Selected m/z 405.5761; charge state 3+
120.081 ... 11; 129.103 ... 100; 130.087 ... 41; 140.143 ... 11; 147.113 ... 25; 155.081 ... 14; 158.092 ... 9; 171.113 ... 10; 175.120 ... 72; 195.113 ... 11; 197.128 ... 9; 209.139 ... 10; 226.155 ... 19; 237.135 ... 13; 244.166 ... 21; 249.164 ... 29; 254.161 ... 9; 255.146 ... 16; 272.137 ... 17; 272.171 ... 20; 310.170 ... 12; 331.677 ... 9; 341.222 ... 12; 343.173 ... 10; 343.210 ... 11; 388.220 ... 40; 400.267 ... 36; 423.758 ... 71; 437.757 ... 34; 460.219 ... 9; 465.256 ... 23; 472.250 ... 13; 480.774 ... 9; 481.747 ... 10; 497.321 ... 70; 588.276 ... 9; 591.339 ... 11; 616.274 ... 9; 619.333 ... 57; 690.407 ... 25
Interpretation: RPGPGPGVPPKR (confidence 98%)
Molecular formula: C54H91N19O13
Mass error: +1.7 ppm
Backbone bonds with an ion: 6 of 11
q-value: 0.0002
Protein match: DNA polymerase delta catalytic subunit (POLD1, P28340)
Location: 6-17
Species: Homo sapiens
Measured neutral mass: 1213.706 Da
Residues whose order the peaks leave open: R1-P2, G3-G5, P6-G7, P10-K11
Fragment matches: 175.120 y(1) | 400.267 y(3) | 497.321 y(4) | 249.164 y(4)++ | 254.161 b(2) | 465.256 b(5) | 619.333 b(7) | 310.170 b(7)++ | 158.092 y(1)-NH3 | 237.135 b(2)-NH3 | 591.339 a(7)

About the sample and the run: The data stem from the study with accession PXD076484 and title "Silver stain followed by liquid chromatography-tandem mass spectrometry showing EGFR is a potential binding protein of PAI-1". The origin of the sample is Homo sapiens. Protein cleavage by trypsin. Acquisition: HCD on Q Exactive Plus.